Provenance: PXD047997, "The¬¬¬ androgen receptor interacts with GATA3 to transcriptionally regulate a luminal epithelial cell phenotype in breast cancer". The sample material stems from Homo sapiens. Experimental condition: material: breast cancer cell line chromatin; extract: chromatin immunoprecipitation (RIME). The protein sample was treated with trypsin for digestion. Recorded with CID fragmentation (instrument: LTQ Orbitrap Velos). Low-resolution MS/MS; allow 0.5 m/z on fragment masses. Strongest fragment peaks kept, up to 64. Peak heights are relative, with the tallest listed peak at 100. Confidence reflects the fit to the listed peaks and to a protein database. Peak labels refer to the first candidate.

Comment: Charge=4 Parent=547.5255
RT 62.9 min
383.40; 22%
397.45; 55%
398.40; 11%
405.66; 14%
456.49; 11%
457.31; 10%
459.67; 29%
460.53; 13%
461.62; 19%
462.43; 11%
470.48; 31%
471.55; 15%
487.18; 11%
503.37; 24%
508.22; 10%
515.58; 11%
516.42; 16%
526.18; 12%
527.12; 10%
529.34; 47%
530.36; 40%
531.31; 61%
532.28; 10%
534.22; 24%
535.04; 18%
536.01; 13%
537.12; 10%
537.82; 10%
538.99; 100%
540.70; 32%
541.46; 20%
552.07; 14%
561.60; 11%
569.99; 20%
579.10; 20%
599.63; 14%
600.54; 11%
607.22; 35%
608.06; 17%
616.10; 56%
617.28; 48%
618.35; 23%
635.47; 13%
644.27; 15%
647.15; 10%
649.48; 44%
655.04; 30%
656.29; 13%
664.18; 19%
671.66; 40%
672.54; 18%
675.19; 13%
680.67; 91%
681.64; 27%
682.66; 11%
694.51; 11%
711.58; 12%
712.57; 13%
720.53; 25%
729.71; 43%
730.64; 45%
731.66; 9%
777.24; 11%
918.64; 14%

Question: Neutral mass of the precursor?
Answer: Subtract 1.00728 from the m/z and multiply the result by 4: 2186.073 Da.

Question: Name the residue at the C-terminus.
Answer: K = lysine.

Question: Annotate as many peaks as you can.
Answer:
470.48 y3
552.07 y9++
579.10 b10++
616.10 y10++
664.18 b12++
680.67 y11++
712.57 y5-H2O or b6-NH3
729.71 b13++ or b6
730.64 y5
731.66 y5 iso1
918.64 y7

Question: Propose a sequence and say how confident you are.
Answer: {"EKHGYNVEQALGMLFWHK": "very high, 99%"}

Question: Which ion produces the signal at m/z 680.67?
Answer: What appears at m/z 680.67 is y11++, namely the last 11 residues (EQALGMLFWHK), charge 2+.

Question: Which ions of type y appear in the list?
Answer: y3, y5, y7, y9, y10 and y11.